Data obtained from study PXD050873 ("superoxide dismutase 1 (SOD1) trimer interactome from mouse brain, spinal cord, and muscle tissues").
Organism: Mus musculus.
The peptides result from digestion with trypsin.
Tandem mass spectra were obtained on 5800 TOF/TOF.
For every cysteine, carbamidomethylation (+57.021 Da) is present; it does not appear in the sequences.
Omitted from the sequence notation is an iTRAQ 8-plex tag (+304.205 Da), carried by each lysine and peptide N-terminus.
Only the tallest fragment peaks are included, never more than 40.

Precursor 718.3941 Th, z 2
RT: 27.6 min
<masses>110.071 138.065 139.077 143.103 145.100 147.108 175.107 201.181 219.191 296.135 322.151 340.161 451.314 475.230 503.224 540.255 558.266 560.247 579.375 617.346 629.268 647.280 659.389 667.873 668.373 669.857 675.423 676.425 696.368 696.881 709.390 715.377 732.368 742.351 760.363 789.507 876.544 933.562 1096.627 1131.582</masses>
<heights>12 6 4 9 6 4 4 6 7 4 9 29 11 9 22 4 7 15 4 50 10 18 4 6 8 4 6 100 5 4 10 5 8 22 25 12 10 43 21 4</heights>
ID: GRASSLCGPAR
Probability: 25%
Close rivals: another sequence or form (prob. 75%)
Neutral mass: 1434.774 Da
Peaks accounted for:
* 560.25 = y5
* 659.39 = b4-17
* 676.43 = b4
* 709.39 = precursor-18^2
* 742.35 = y7-18
* 760.36 = y7
* 876.54 = b6